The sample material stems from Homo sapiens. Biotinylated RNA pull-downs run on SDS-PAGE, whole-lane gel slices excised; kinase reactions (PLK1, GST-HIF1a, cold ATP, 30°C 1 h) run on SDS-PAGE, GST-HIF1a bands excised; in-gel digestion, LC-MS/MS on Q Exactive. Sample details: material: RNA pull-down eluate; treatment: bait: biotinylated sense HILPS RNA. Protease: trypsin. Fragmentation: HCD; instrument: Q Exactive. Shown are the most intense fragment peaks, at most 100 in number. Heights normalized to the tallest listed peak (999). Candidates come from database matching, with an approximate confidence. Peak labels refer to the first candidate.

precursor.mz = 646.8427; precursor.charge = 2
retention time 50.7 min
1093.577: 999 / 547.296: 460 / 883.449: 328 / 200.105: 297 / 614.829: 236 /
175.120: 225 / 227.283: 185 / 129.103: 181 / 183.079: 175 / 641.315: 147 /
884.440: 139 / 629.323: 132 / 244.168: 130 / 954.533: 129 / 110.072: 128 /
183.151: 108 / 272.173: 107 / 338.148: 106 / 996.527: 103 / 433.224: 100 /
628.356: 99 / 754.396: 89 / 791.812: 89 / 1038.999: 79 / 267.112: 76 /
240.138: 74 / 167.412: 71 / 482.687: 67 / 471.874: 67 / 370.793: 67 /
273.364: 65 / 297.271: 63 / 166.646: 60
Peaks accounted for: 110.072 is imm(H), 175.120 is y1, 183.079 is b2-17, 200.105 is b2, 433.224 is y7-18^2+, 547.296 is y9^2+, 641.315 is y5, 754.396 is y6, 883.449 is y7, 996.527 is y8, 1093.577 is y9
Assignment: AQPLELNQHSR - 99%
Elemental formula: C54H89N19O18 | Error: +5.8 ppm | Intensity explained: 57% | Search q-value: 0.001 | Specificity: one end was not made by the enzyme